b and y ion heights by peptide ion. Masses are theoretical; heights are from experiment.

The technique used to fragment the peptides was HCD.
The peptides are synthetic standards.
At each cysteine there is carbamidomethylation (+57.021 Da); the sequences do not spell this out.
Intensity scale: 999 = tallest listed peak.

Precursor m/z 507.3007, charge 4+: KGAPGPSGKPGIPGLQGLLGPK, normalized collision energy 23
[244.1656,20] [y2]
[257.1608,90] [b3]
[301.1870,100] [y3]
[356.7213,130] [y7^2]
[401.2278,50] [b14^3]
[411.2350,50] [b5]
[413.2633,50] [y8^2]
[414.2711,60] [y4]
[438.9225,60] [b15^3]
[467.7589,30] [b11^2]
[481.6087,20] [b16^3]
[490.3004,340] [y10^2]
[500.6158,50] [b17^3]
[524.3009,490] [b12^2]
[527.3552,30] [y5]
[539.3225,20] [y17^3]
[584.3766,509] [y6]
[595.3198,20] [b7]
[601.3380,999] [b14^2]
[652.3413,10] [b8]
[657.8801,400] [b15^2]
[712.4352,370] [y7]
[721.9094,20] [b16^2]
[750.4201,60] [b17^2]
[759.9537,20] [y16^2]
[806.9621,40] [b18^2]
[825.5193,20] [y8]
[882.5407,30] [y9]
[979.5935,10] [y10]

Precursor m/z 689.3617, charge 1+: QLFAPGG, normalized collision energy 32
[133.0608,20] [y2]
[230.1135,999] [y3]
[242.1499,480] [b2]
[301.1506,200] [y4]
[389.2183,759] [b3]
[460.2554,180] [b4]

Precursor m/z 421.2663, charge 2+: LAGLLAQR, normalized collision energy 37
[175.1190,380] [y1]
[185.1284,420] [b2]
[242.1499,440] [b3]
[303.1775,90] [y2]
[355.2340,100] [b4]
[374.2146,350] [y3]
[487.2987,549] [y4]
[600.3828,110] [y5]
[657.4042,999] [y6]
[728.4413,619] [y7]

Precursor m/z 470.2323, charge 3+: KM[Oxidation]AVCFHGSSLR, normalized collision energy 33
[175.1190,170] [y1]
[276.1376,30] [b2]
[288.2030,20] [y2]
[328.6774,310] [y6^2]
[375.2350,40] [y3]
[402.2116,60] [y7^2]
[445.7042,20] [b7^2]
[446.2432,50] [b4]
[462.2671,140] [y4]
[474.2149,40] [b8^2]
[482.2269,340] [y8^2]
[519.2885,999] [y5]
[531.7611,210] [y9^2]
[561.2469,20] [b10^2]
[567.2797,350] [y10^2]
[606.2738,60] [b5]
[640.7974,130] [y11^2]
[656.3475,440] [y6]
[753.3422,60] [b6]
[803.4158,210] [y7]
[963.4465,280] [y8]
[1062.5149,60] [y9]
[1133.5520,10] [y10]

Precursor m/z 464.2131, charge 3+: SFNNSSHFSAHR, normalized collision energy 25
[175.1190,30] [y1]
[235.1077,120] [b2]
[377.6908,20] [y6^2]
[383.2150,10] [y3]
[421.2068,30] [y7^2]
[464.7228,90] [y8^2]
[470.2470,40] [y4]
[521.7443,140] [y9^2]
[578.7657,999] [y10^2]
[617.3154,50] [y5]
[652.3000,70] [y11^2]
[754.3743,20] [y6]
[841.4064,20] [y7]
[928.4384,20] [y8]

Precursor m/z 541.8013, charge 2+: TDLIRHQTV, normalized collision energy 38
[110.0706,190] [Imm-H]
[118.0863,200] [y1]
[217.0819,979] [b2]
[219.1339,280] [y2]
[300.1792,20] [b5^2]
[330.1660,420] [b3]
[368.7086,190] [b6^2]
[377.2219,490] [y6^2]
[432.7379,330] [b7^2]
[433.7640,90] [y7^2]
[443.2500,30] [b4]
[483.2618,90] [b8^2]
[484.2514,180] [y4]
[491.2774,50] [y8^2]
[599.3511,839] [b5]
[640.3525,629] [y5]
[736.4100,999] [b6]
[753.4366,789] [y6]
[864.4686,180] [b7]
[866.5207,639] [y7]
[965.5163,30] [b8]
[981.5476,310] [y8]

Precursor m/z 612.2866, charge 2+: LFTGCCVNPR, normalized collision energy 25
[175.1190,160] [y1]
[261.1598,509] [b2]
[272.1717,330] [y2]
[362.2074,190] [b3]
[386.2146,180] [y3]
[403.1758,100] [y6^2]
[482.2104,519] [y8^2]
[485.2831,110] [y4]
[555.7446,270] [y9^2]
[645.3137,230] [y5]
[739.2902,80] [b6]
[805.3444,200] [y6]
[862.3658,569] [y7]
[963.4135,999] [y8]
[1110.4819,120] [y9]

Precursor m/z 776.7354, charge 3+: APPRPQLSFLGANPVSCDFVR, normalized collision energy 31
[169.0972,60] [b2]
[175.1190,120] [y1]
[266.1499,10] [b3]
[274.1874,40] [y2]
[380.7269,10] [b7^2]
[421.2558,180] [y3]
[422.2510,70] [b4]
[424.2429,50] [b8^2]
[490.2369,290] [y8^2]
[497.7771,130] [b9^2]
[519.3038,20] [b5]
[536.2827,80] [y4]
[554.3191,70] [b10^2]
[582.8298,170] [b11^2]
[618.3484,60] [b12^2]
[647.3624,30] [b6]
[675.3699,50] [b13^2]
[696.3134,120] [y5]
[723.8962,20] [b14^2]
[760.4464,50] [b7]
[783.3454,629] [y6]
[847.4785,110] [b8]
[882.4138,190] [y7]
[979.4666,999] [y8]
[994.5469,240] [b9]
[1080.5546,80] [y19^2]
[1093.5095,190] [y9]
[1107.6310,100] [b10]
[1164.6523,120] [b11]
[1221.5681,150] [y11]
[1235.6896,120] [b12]
[1334.6521,30] [y12]
[1349.7324,140] [b13]

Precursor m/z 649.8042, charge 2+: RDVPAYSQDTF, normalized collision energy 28
[166.0863,380] [y1]
[267.1339,450] [y2]
[272.1353,120] [b2]
[351.6821,80] [b6^2]
[371.2037,739] [b3]
[382.1609,80] [y3]
[395.1981,100] [b7^2]
[459.2274,30] [b8^2]
[468.2565,40] [b4]
[510.2195,50] [y4]
[516.7409,130] [b9^2]
[539.2936,539] [b5]
[567.2647,410] [b10^2]
[597.2515,90] [y5]
[702.3569,999] [b6]
[760.3148,30] [y6]
[789.3890,300] [b7]
[917.4476,360] [b8]
[928.4047,150] [y8]
[1032.4745,450] [b9]
[1133.5222,150] [b10]

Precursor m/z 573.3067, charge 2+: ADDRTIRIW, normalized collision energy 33
[205.0972,61] [y1]
[318.1812,15] [y2]
[414.7198,76] [b7^2]
[422.7612,151] [y6^2]
[471.2618,15] [b8^2]
[474.2823,30] [y3]
[480.2747,999] [y7^2]
[587.3664,15] [y4]
[688.4141,45] [y5]

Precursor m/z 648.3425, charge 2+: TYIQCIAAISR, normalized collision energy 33
[175.1190,90] [y1]
[262.1510,200] [y2]
[265.1183,999] [b2]
[375.2350,110] [y3]
[378.2024,110] [b3]
[395.7156,10] [y7^2]
[446.2722,230] [y4]
[459.7449,60] [y8^2]
[506.2609,30] [b4]
[516.2869,30] [y9^2]
[517.3093,450] [y5]
[630.3933,330] [y6]
[666.2916,10] [b5]
[790.4240,879] [y7]
[918.4825,819] [y8]
[1031.5667,460] [y9]

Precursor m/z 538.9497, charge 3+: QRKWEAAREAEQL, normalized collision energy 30
[132.1019,229] [y1]
[260.1605,36] [y2]
[285.1670,24] [b2]
[300.1743,24] [b4^2]
[364.6956,48] [b5^2]
[400.2141,36] [b6^2]
[413.2619,36] [b3]
[513.7832,36] [b8^2]
[578.3045,96] [b9^2]
[613.8231,120] [b10^2]
[678.3444,999] [b11^2]
[728.3839,120] [b5]
[742.3737,505] [b12^2]
[743.8917,108] [y12^2]
[745.3839,36] [y6]
[816.4210,24] [y7]
[870.4581,24] [b7]
[887.4581,36] [y8]